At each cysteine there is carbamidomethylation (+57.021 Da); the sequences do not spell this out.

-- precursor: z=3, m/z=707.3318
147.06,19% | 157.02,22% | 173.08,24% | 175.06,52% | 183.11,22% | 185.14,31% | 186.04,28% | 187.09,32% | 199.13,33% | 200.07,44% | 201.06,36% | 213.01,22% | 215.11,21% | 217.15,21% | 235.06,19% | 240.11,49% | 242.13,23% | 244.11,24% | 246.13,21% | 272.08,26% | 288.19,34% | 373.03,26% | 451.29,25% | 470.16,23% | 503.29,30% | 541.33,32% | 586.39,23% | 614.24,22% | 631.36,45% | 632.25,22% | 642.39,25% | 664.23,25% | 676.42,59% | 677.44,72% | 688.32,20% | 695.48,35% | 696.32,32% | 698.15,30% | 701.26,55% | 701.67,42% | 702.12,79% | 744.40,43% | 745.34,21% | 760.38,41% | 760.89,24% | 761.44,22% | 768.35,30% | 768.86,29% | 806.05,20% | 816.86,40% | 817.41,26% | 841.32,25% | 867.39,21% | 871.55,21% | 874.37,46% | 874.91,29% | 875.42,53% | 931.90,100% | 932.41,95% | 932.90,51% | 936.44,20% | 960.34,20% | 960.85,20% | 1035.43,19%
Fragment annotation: {"157.02": "y1-H2O", "175.06": "y1", "187.09": "b3++", "240.11": "b2-H2O", "373.03": "b3 or y6++", "503.29": "y4", "614.24": "y5-NH3 or b10-H2O++", "631.36": "y5", "632.25": "y5 iso1", "701.67": "p-H2O+++", "744.40": "y6", "760.38": "y12++", "816.86": "y13++", "867.39": "b7-H2O", "874.37": "y14++", "875.42": "y7", "931.90": "y15++", "1035.43": "y8"}
Peptide call: EKDDIQRAECMLQQAER [0.99]
Modifications: only the fixed ones
Mass error: -2.4 ppm
Share of listed intensity explained: 33%
Cleavages seen: 10 of 16
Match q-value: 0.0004
Stretches of unproven order: E1-K2, Q6-E9, Q14-E16

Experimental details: Taxon: Homo sapiens. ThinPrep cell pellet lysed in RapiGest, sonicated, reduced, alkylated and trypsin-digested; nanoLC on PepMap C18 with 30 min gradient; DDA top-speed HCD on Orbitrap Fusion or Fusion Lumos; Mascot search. Proteolysis: trypsin. Fragment tolerance: 0.5 m/z.